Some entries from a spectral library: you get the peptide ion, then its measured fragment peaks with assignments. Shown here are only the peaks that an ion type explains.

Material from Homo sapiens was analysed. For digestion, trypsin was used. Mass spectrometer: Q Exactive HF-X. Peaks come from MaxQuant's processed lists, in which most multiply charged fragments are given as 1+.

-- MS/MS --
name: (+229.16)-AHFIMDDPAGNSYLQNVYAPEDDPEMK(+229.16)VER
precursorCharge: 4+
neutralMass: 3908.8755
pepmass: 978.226
101.07=4 imm. Q,
110.07=5 imm. H,
120.08=9 imm. F,
136.08=22 imm. Y,
141.10=5 internal PA-CO,
169.10=7 internal PA,
175.12=17 y1,
186.12=7 internal NV-CO,
202.08=3 internal NS,
214.12=7 internal NV,
226.12=6 internal PAG,
227.10=4 internal PE,
230.17=21 intact tag,
242.15=7 internal LQ,
243.11=10 internal QN,
259.10=3 internal GNS,
301.21=7 b1,
340.16=6 internal PAGN,
342.13=3 internal PED,
342.18=6 internal QNV,
356.19=5 internal LQN,
377.18=5 internal NVY,
427.20=4 internal PAGNS,
438.27=21 b2,
457.16=8 internal PEDD,
557.34=6 a3,
585.34=32 b3,
670.43=8 a4,
698.42=25 b4,
829.46=8 b5,
891.53=7 y5,
944.49=15 b6,
1041.51=8 b7-H2O,
1059.52=70 b7,
1100.60=3 y7-NH3,
1117.63=100 y7,
1156.57=14 b8,
1209.60=4 b9-H2O,
1227.61=11 b9,
1232.66=15 y8,
1284.63=8 b10,
1347.68=5 y9,
1398.67=10 b11,
1467.69=14 b12-H2O,
1485.70=11 b12,
1573.78=47 y11,
1630.75=3 b13-H2O,
1644.81=17 y12,
1807.88=18 y13,
1906.95=4 y14,
2020.99=4 y15,
2132.02=3 y16-NH3
Confidence: 99%

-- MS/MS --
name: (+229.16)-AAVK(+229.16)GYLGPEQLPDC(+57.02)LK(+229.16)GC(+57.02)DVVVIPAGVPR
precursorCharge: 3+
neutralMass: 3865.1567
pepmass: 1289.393
175.12=11 y1,
226.12=8 internal PAG,
230.17=84 intact tag,
255.15=29 y2-NH3,
272.17=33 y2,
273.21=9 a1,
301.21=21 b1,
325.19=10 internal PAGV,
344.25=6 a2,
372.25=33 b2,
428.26=8 y4,
443.32=6 a3,
471.31=23 b3,
579.33=5 y6-NH3,
596.35=100 y6,
709.44=27 y7,
800.58=7 a4,
808.51=17 y8,
828.57=29 b4,
885.60=15 b5,
907.57=14 y9,
1006.64=46 y10,
1020.66=20 a6,
1048.66=36 b6,
1121.67=6 y11,
1133.75=10 a7,
1161.74=35 b7,
1218.76=31 b8,
1281.70=6 y12,
1338.72=27 y13,
1444.86=27 b10,
1544.92=17 a11,
1572.92=67 b11,
1658.01=9 a12,
1686.01=36 b12,
1695.98=21 y14,
1809.07=5 y15,
1898.09=12 b14,
1969.10=57 y16,
2181.18=61 y18,
2294.26=11 y19,
2528.46=12 b17,
2648.42=8 y22,
2860.54=31 b20,
2959.61=13 b21,
3058.67=8 b22,
3495.94=6 b27
Confidence: 99%

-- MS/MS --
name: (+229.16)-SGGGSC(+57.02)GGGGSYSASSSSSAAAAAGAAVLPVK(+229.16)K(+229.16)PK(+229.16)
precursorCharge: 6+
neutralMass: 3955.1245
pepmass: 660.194
115.09=5 internal AA-CO,
133.04=8 imm. C(cam),
136.08=30 imm. Y,
143.08=10 internal AA,
159.08=6 internal SA,
200.10=15 internal AAG,
214.12=8 internal AAA,
230.17=28 intact tag,
271.14=11 internal AAAG,
299.17=7 internal GAAV,
376.28=8 y1,
431.25=6 b3,
473.33=12 y2,
488.27=14 b4,
547.31=8 a5,
557.29=13 b5-H2O,
575.30=15 b5,
707.34=4 a6,
717.32=4 b6-H2O,
735.33=10 b6,
792.35=8 b7,
849.38=11 b8,
906.40=10 b9,
963.42=8 b10,
1032.44=10 b11-H2O,
1050.45=8 b11,
1187.85=6 y4,
1383.97=100 y6,
1497.06=40 y7,
1596.12=18 y8,
1667.16=25 y9,
1738.20=10 y10,
1795.22=44 y11,
1866.26=28 y12,
1937.30=15 y13,
2008.33=9 y14
Confidence: 99%

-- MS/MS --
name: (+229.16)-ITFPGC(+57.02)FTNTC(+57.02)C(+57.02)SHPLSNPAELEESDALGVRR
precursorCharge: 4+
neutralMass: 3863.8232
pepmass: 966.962
110.07=38 imm. H,
112.09=5 imm. R-NH3,
120.08=29 imm. F,
133.04=16 imm. C(cam),
169.10=4 internal PA,
175.12=30 y1,
183.15=9 internal PL-CO,
197.10=4 internal SH-CO,
211.14=5 internal PL,
216.10=7 internal TN,
225.10=4 internal SH,
230.17=29 intact tag,
235.12=4 internal HP,
298.14=9 internal PAE,
315.11=9 internal PGC(+57.02),
315.26=13 a1,
343.26=22 b1,
412.22=6 internal PLSN,
444.30=27 b2,
470.28=5 y4-NH3,
563.38=10 a3,
573.36=7 b3-H2O,
591.37=48 b3,
600.40=4 y5,
654.41=5 y6-NH3,
671.43=63 y6,
745.45=16 b5,
873.49=11 y8,
877.48=6 a6,
905.48=25 b6,
1002.53=8 y9,
1052.55=11 b7,
1114.55=4 y10-NH3,
1153.60=12 b8,
1244.66=11 y11,
1267.64=6 b9,
1350.67=5 b10-H2O,
1368.69=11 b10,
1524.77=5 y14-NH3,
1541.80=17 y14,
1655.84=5 y15,
1742.87=12 y16,
1855.95=9 y17,
1935.99=10 y18-NH3,
1953.01=100 y18,
2090.07=10 y19,
2177.10=10 y20,
2307.03=4 b18-NH3,
2337.13=8 y21,
2497.16=9 y22,
2598.21=7 y23,
3274.48=4 y29
Confidence: 99%